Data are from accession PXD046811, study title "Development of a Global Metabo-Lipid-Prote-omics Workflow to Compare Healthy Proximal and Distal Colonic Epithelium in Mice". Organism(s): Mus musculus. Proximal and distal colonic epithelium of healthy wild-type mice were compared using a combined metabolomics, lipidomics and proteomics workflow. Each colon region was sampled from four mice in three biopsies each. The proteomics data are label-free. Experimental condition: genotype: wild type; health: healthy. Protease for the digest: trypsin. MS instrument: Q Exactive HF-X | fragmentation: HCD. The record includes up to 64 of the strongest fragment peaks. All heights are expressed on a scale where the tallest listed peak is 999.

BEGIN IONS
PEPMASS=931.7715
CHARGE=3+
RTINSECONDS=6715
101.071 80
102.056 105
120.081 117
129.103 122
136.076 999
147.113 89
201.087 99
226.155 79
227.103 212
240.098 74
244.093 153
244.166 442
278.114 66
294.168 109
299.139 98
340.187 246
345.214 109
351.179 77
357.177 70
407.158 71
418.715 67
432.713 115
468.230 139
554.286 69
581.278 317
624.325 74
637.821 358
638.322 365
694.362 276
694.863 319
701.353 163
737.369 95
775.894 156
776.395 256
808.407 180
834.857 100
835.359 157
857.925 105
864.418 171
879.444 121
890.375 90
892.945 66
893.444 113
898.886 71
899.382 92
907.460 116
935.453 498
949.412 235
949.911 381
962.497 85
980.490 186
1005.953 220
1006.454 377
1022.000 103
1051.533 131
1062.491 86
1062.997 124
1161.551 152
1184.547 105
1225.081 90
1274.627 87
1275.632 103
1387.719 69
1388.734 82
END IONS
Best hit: EKLC(+57.02)YVALDFENEMATAASSSSLEK
Estimated confidence: fairly confident, 90%
Elemental formula: C119H189N29O44S2 | Share of listed intensity explained: 27% | Neutral mass: 2792.293 Da | Residues whose order the peaks leave open: E1-A7, L8-M14, S19-E24
Matched peaks: immonium Y at 136.076, b16-NH3++ isotope at 949.911, b16-NH3++ at 949.412, y10 at 980.490, y8 at 808.407, y11 at 1051.533, y1-H2O at 129.103, y9 at 879.444, immonium F at 120.081, b7++ at 432.713, a1 at 102.056, y7 at 737.369, y1 at 147.113